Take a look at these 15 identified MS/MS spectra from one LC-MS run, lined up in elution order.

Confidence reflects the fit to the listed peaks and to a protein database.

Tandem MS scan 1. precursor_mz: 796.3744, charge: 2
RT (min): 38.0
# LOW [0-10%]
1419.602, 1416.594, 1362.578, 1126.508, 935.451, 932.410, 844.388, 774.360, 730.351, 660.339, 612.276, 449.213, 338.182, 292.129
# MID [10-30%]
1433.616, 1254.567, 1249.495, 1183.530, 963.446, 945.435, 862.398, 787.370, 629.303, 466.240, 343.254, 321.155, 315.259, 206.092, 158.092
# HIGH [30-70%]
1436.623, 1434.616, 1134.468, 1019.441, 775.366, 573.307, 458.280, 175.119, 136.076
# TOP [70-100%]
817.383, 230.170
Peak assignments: [(136.076, "imm(Y)"), (158.092, "y(1)-NH3"), (175.119, "y(1)"), (230.170, "intact tag"), (292.129, "YGA internal"), (315.259, "a(1)"), (321.155, "y(2)-NH3"), (338.182, "y(2)"), (343.254, "b(1)"), (449.213, "y(4)-NH3"), (458.280, "b(2)"), (466.240, "y(4)"), (573.307, "b(3)"), (612.276, "y(5)-NH3"), (629.303, "y(5)"), (660.339, "b(4)"), (730.351, "y(6)"), (775.366, "b(5)"), (787.370, "prec-H2O++"), (817.383, "y(7)"), (844.388, "b(6)-H2O"), (862.398, "b(6)"), (932.410, "y(8)"), (935.451, "a(7)"), (945.435, "b(7)-H2O"), (963.446, "b(7)"), (1019.441, "y(9)"), (1126.508, "b(8)"), (1134.468, "y(10)"), (1183.530, "b(9)"), (1249.495, "y(11)"), (1254.567, "b(10)")]
Proposed peptides: {"[TMT6plex]-LDDSDSTYGAYR": "99%"}

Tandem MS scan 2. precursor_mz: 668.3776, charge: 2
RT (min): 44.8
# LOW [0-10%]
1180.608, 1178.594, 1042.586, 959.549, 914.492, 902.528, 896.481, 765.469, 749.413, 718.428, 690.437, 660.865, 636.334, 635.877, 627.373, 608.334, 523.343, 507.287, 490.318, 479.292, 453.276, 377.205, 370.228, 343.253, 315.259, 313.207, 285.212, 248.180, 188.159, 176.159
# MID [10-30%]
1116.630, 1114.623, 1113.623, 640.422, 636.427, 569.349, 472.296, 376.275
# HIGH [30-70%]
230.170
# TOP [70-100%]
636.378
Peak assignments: [(230.170, "intact tag"), (370.228, "b(2)-CH4SO"), (376.275, "y(1)"), (377.205, "b(1)"), (507.287, "b(3)-CH4SO"), (523.343, "y(2)"), (636.378, "prec-CH4SO++"), (636.427, "y(3)"), (749.413, "b(5)-CH4SO"), (765.469, "y(4)"), (896.481, "b(6)-CH4SO"), (902.528, "y(5)"), (959.549, "y(6)")]
Proposed peptides: {"[TMT6plex]-M[Oxidation]GHELFK[TMT6plex]": "90%"}

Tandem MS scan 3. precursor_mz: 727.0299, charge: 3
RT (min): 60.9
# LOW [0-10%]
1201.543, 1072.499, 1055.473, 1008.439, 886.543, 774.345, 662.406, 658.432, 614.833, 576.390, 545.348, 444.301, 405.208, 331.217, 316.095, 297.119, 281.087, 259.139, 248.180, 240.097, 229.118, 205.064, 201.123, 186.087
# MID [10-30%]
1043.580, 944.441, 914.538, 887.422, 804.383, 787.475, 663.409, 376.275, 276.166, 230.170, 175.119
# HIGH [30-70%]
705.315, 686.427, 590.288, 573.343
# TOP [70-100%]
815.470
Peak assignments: [(175.119, "y(1)"), (186.087, "QG internal"), (201.123, "EV-CO internal"), (205.064, "GM[Oxidation] internal"), (229.118, "EV internal"), (230.170, "intact tag"), (259.139, "y(2)-NH3"), (276.166, "y(2)"), (331.217, "b(1)"), (405.208, "y(3)"), (444.301, "b(2)"), (545.348, "a(3)"), (573.343, "b(3)"), (590.288, "y(5)"), (658.432, "a(4)"), (686.427, "b(4)"), (705.315, "y(6)"), (787.475, "a(5)"), (804.383, "y(7)"), (815.470, "b(5)"), (886.543, "a(6)"), (887.422, "y(8)-CH4SO"), (914.538, "b(6)"), (944.441, "y(9)-CH4SO"), (1008.439, "y(9)"), (1043.580, "b(7)"), (1072.499, "y(10)-CH4SO"), (1201.543, "y(11)-CH4SO")]
Proposed peptides: {"[TMT6plex]-TLEIEVEQGM[Oxidation]VDGQETR": "99%"}

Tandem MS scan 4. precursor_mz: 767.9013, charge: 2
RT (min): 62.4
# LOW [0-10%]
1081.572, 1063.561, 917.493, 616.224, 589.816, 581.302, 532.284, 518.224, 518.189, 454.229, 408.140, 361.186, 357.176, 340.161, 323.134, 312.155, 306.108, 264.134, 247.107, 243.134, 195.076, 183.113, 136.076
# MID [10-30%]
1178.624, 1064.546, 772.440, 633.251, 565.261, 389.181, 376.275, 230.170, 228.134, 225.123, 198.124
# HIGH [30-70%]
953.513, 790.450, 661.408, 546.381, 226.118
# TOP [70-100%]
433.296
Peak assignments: [(136.076, "imm(Y)"), (198.124, "PQ-CO internal"), (225.123, "b(2)-H2O"), (226.118, "PQ internal"), (228.134, "LN internal"), (230.170, "intact tag"), (243.134, "b(2)"), (340.161, "NPQ internal"), (357.176, "b(3)"), (376.275, "y(1)"), (389.181, "PQY internal"), (408.140, "YED internal"), (433.296, "y(2)"), (454.229, "b(4)"), (518.224, "PQYE internal"), (532.284, "y(7)-H2O++"), (546.381, "y(3)"), (565.261, "b(5)-NH3"), (581.302, "y(8)-NH3++"), (589.816, "y(8)++"), (633.251, "PQYED internal"), (661.408, "y(4)"), (772.440, "y(5)-H2O"), (790.450, "y(5)"), (953.513, "y(6)"), (1063.561, "y(7)-H2O"), (1064.546, "y(7)-NH3"), (1081.572, "y(7)"), (1178.624, "y(8)")]
Proposed peptides: {"[Acetyl]-SLNPQYEDIGK[TMT6plex]": "99%"}

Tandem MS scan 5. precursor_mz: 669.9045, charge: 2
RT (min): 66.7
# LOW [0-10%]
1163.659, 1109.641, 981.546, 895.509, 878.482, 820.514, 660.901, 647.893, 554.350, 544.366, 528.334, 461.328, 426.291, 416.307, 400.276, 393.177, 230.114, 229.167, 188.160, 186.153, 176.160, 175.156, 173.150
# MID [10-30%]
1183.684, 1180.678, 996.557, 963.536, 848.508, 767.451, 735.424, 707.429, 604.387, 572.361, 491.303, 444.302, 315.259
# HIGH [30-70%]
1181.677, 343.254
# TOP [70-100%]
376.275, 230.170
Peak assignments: [(230.114, "TQ internal"), (230.170, "intact tag"), (315.259, "a(1)"), (343.254, "b(1)"), (376.275, "y(1)"), (393.177, "TQY internal"), (416.307, "a(2)"), (426.291, "b(2)-H2O"), (444.302, "b(2)"), (491.303, "y(2)"), (544.366, "a(3)"), (554.350, "b(3)-H2O"), (572.361, "b(3)"), (604.387, "y(3)"), (660.901, "prec-H2O++"), (707.429, "a(4)"), (735.424, "b(4)"), (767.451, "y(4)"), (820.514, "a(5)"), (848.508, "b(5)"), (878.482, "y(5)-NH3"), (895.509, "y(5)"), (963.536, "b(6)"), (996.557, "y(6)")]
Proposed peptides: {"[TMT6plex]-LTQYIDK[TMT6plex]": "99%"}

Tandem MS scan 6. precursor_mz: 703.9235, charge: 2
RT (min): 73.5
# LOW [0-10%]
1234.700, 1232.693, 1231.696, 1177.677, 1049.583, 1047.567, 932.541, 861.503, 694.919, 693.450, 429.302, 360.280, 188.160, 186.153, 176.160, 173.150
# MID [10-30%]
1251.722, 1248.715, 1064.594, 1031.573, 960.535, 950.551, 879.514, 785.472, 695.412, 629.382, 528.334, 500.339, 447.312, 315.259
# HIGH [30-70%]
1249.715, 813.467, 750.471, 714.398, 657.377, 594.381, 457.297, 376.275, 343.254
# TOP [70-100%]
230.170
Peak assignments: [(230.170, "intact tag"), (315.259, "a(1)"), (343.254, "b(1)"), (376.275, "y(1)"), (429.302, "a(2)"), (447.312, "y(2)"), (457.297, "b(2)"), (500.339, "a(3)"), (528.334, "b(3)"), (594.381, "y(3)"), (629.382, "a(4)"), (657.377, "b(4)"), (693.450, "y(4)"), (694.919, "prec-H2O++"), (695.412, "prec-NH3++"), (714.398, "b(5)"), (750.471, "y(5)"), (785.472, "a(6)"), (813.467, "b(6)"), (861.503, "y(6)-H2O"), (879.514, "y(6)"), (932.541, "y(7)-H2O"), (950.551, "y(7)"), (960.535, "b(7)"), (1031.573, "b(8)"), (1047.567, "y(8)-NH3"), (1064.594, "y(8)")]
Proposed peptides: {"[TMT6plex]-LNAEGVFAK[TMT6plex]": "99%"}

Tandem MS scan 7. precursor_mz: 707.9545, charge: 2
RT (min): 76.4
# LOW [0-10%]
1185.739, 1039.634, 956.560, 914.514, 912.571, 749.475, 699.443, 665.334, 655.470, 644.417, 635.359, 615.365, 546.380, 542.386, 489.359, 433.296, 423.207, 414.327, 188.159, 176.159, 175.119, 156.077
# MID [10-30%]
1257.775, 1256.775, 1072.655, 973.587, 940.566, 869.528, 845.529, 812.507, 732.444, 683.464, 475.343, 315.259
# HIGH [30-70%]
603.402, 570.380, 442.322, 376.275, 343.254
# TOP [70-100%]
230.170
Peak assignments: [(230.170, "intact tag"), (315.259, "a(1)"), (343.254, "b(1)"), (376.275, "y(1)"), (414.327, "a(2)"), (442.322, "b(2)"), (475.343, "y(2)"), (542.386, "a(3)"), (546.380, "y(3)"), (570.380, "b(3)"), (603.402, "y(4)"), (655.470, "a(4)"), (683.464, "b(4)"), (699.443, "prec-NH3++"), (732.444, "y(5)"), (812.507, "b(5)"), (845.529, "y(6)"), (869.528, "b(6)"), (912.571, "a(7)"), (940.566, "b(7)"), (956.560, "y(7)-NH3"), (973.587, "y(7)"), (1039.634, "b(8)"), (1072.655, "y(8)")]
Proposed peptides: {"[TMT6plex]-IVQLEGAVK[TMT6plex]": "99%"}

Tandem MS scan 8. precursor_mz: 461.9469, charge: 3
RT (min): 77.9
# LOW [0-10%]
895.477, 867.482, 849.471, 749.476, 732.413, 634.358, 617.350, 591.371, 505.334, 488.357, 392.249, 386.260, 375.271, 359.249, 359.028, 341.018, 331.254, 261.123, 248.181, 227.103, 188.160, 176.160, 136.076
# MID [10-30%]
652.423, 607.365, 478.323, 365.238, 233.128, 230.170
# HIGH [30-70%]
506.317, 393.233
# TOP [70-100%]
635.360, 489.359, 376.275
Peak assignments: [(136.076, "imm(Y)"), (227.103, "EP internal"), (230.170, "intact tag"), (233.128, "PY-CO internal"), (261.123, "PY internal"), (359.249, "y(1)-NH3"), (365.238, "a(1)"), (376.275, "y(1)"), (393.233, "b(1)"), (478.323, "a(2)"), (489.359, "y(2)"), (506.317, "b(2)"), (607.365, "a(3)"), (617.350, "b(3)-H2O"), (635.360, "b(3)"), (652.423, "y(3)"), (732.413, "b(4)"), (749.476, "y(4)"), (867.482, "a(5)"), (895.477, "b(5)")]
Proposed peptides: {"[TMT6plex]-YLEPYLK[TMT6plex]": "99%"}

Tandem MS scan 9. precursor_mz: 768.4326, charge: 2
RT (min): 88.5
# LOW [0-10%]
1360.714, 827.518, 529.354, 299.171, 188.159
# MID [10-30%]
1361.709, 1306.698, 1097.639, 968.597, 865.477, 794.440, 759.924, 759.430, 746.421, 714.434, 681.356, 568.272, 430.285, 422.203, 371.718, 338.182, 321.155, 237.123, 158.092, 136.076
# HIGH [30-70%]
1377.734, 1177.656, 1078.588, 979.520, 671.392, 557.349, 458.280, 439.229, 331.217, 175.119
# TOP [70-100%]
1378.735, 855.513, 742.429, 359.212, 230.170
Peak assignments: [(136.076, "imm(Y)"), (158.092, "y(1)-NH3"), (175.119, "y(1)"), (230.170, "intact tag"), (299.171, "NAL internal"), (321.155, "y(2)-NH3"), (331.217, "a(1)"), (338.182, "y(2)"), (359.212, "b(1)"), (422.203, "y(3)-NH3"), (430.285, "a(2)"), (439.229, "y(3)"), (458.280, "b(2)"), (529.354, "a(3)"), (557.349, "b(3)"), (568.272, "y(4)"), (671.392, "b(4)"), (681.356, "y(5)"), (714.434, "a(5)"), (742.429, "b(5)"), (759.430, "prec-H2O++"), (759.924, "prec-NH3++"), (794.440, "y(6)"), (827.518, "a(6)"), (855.513, "b(6)"), (865.477, "y(7)"), (968.597, "b(7)"), (979.520, "y(8)"), (1078.588, "y(9)"), (1097.639, "b(8)"), (1177.656, "y(10)")]
Proposed peptides: {"[TMT6plex]-EVVNALIETYR": "99%"}

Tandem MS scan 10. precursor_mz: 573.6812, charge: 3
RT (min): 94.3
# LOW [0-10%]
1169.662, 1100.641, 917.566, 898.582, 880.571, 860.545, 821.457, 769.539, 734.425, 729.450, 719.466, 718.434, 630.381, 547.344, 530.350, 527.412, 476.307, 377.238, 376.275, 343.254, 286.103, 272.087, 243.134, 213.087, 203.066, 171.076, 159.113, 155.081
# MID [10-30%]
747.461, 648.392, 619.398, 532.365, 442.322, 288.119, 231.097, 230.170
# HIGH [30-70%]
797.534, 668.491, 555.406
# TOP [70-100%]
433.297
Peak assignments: [(203.066, "SD internal"), (213.087, "ET-H2O internal"), (230.170, "intact tag"), (231.097, "ET internal"), (243.134, "LE internal"), (343.254, "b(1)"), (376.275, "y(1)"), (433.297, "y(2)"), (442.322, "b(2)"), (527.412, "a(3)"), (532.365, "y(3)"), (555.406, "b(3)"), (619.398, "y(4)"), (668.491, "b(4)"), (734.425, "y(5)"), (769.539, "a(5)"), (797.534, "b(5)"), (821.457, "y(6)"), (880.571, "b(6)-H2O"), (898.582, "b(6)"), (1100.641, "b(8)"), (1169.662, "b(9)-H2O")]
Proposed peptides: {"[TMT6plex]-LVILETSDSVGK[TMT6plex]": "99%"}

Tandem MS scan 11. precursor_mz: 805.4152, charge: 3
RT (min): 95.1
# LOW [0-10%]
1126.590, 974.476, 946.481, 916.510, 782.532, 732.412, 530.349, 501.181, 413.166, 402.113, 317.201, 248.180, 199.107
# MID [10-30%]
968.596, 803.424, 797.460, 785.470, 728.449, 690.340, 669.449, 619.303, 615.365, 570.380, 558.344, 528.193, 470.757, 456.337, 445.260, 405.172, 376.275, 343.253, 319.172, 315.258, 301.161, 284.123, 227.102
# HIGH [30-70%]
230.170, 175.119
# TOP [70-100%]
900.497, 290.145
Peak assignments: [(175.119, "y(1)"), (199.107, "PE-CO internal"), (227.102, "PE internal"), (230.170, "intact tag"), (284.123, "PEG internal"), (290.145, "y(2)"), (317.201, "b(1)"), (405.172, "y(3)"), (413.166, "PEGE internal"), (445.260, "b(2)"), (528.193, "PEGED internal"), (530.349, "a(3)"), (558.344, "b(3)"), (615.365, "b(4)"), (619.303, "y(5)"), (690.340, "y(6)"), (728.449, "b(5)"), (785.470, "b(6)"), (803.424, "y(7)"), (900.497, "b(7)"), (916.510, "y(8)"), (1126.590, "b(9)")]
Proposed peptides: {"[TMT6plex]-SQIGLGDPEGEDALIATIDDR": "99%"}

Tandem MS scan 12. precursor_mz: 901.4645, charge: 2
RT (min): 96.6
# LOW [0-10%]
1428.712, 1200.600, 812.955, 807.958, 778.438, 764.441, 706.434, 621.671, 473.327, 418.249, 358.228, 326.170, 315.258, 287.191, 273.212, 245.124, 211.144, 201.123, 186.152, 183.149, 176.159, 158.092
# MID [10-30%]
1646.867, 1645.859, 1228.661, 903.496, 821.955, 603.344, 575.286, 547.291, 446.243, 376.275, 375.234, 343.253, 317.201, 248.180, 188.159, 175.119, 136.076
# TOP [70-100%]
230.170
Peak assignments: [(158.092, "y(1)-NH3"), (175.119, "y(1)"), (230.170, "intact tag"), (245.124, "y(2)-NH3"), (317.201, "b(1)"), (326.170, "PLD internal"), (375.234, "y(3)"), (418.249, "a(2)"), (446.243, "b(2)"), (547.291, "a(3)"), (575.286, "b(3)"), (603.344, "y(5)")]
Proposed peptides: {"[TMT6plex]-SEEPLDLADLDLSR": "90%"}

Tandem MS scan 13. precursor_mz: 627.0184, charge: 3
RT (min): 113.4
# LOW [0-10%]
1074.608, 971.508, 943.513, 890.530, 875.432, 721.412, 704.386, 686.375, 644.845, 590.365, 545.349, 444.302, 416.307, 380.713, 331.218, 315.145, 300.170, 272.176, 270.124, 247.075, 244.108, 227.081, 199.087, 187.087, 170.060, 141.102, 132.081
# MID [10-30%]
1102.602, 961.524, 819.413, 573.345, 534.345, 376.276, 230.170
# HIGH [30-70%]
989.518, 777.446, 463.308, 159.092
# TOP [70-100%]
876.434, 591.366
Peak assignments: [(159.092, "imm(W)"), (230.170, "intact tag"), (244.108, "WG internal"), (247.075, "MD internal"), (272.176, "LW-CO internal"), (300.170, "LW internal"), (315.145, "WGA internal"), (331.218, "b(1)"), (376.276, "y(1)"), (380.713, "y(5)-NH3++"), (416.307, "a(2)"), (444.302, "b(2)"), (463.308, "y(2)"), (534.345, "y(3)"), (545.349, "a(3)"), (573.345, "b(3)"), (591.366, "y(4)"), (644.845, "y(10)-H2O++"), (686.375, "b(4)-H2O"), (704.386, "b(4)"), (777.446, "y(5)"), (819.413, "b(5)"), (876.434, "b(6)"), (890.530, "y(6)"), (961.524, "a(7)"), (971.508, "b(7)-H2O"), (989.518, "b(7)"), (1074.608, "a(8)"), (1102.602, "b(8)")]
Proposed peptides: {"[TMT6plex]-TIEMDGLLWGASK[TMT6plex]": "99%"}

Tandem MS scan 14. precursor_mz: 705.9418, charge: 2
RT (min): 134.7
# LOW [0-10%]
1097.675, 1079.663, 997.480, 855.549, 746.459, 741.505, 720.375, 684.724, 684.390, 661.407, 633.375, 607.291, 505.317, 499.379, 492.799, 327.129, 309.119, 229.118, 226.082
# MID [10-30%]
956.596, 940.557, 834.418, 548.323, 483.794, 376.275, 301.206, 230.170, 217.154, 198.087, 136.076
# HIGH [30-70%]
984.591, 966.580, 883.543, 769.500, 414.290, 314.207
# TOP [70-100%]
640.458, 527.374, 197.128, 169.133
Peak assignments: [(169.133, "PV-CO internal"), (197.128, "PV internal"), (217.154, "y(2)"), (230.170, "intact tag"), (301.206, "b(1)"), (314.207, "y(3)"), (414.290, "b(2)"), (499.379, "a(3)"), (527.374, "b(3)"), (640.458, "b(4)"), (741.505, "a(5)"), (769.500, "b(5)"), (855.549, "a(6)"), (883.543, "b(6)"), (956.596, "a(7)"), (966.580, "b(7)-H2O"), (984.591, "b(7)"), (1079.663, "b(8)-H2O"), (1097.675, "b(8)")]
Proposed peptides: {"[TMT6plex]-ALIIENTLPVV": "99%"}
Likely co-fragmented peptide: [TMT6plex]-DDFLNYMLQLQEK[TMT6plex], charge 3, m/z 705.71; its peaks: y(1) 376.275, y(2) 505.317, b(3) 607.291, y(3) 633.375, b(4) 720.375, y(4) 746.459, b(5) 834.418, b(6) 997.480

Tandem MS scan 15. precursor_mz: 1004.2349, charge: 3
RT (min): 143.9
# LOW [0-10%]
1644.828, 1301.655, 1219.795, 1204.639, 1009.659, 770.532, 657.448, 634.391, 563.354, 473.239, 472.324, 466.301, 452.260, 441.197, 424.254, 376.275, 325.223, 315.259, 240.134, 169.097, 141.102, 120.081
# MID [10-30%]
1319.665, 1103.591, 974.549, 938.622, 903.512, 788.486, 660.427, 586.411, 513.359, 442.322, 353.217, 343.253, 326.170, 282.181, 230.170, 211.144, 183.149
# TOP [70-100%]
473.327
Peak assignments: [(120.081, "imm(F)"), (141.102, "AP-CO internal"), (169.097, "AP internal"), (183.149, "PI-CO internal"), (211.144, "PI internal"), (230.170, "intact tag"), (240.134, "APA internal"), (282.181, "PIA internal"), (315.259, "a(1)"), (326.170, "DPI internal"), (343.253, "b(1)"), (353.217, "IAPA internal"), (376.275, "y(1)"), (441.197, "DPID internal"), (442.322, "b(2)"), (466.301, "PALAI internal"), (473.239, "PIDF internal"), (473.327, "y(2)"), (513.359, "b(3)"), (563.354, "PIAPAL internal"), (586.411, "y(3)"), (657.448, "y(4)"), (660.427, "b(4)"), (770.532, "y(5)"), (788.486, "b(5)"), (903.512, "b(6)"), (938.622, "y(7)"), (974.549, "b(7)"), (1009.659, "y(8)"), (1103.591, "b(8)"), (1204.639, "b(9)"), (1219.795, "y(10)"), (1301.655, "b(10)-H2O"), (1319.665, "b(10)"), (1644.828, "b(13)")]
Proposed peptides: {"[TMT6plex]-IVAFQDAETDPIDFPIAPALAIPK[TMT6plex]": "99%"}

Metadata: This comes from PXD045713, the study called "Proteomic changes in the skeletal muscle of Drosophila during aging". Organism of origin: Drosophila melanogaster. Experimental condition: run type: fraction series; strain: w1118; material: thorax (skeletal muscle), male; mixed conditions: age 1 week and 8 weeks; fraction: 1. Digestion of the proteins employed trypsin. Instrument used: Orbitrap Fusion. Fragmentation used: HCD.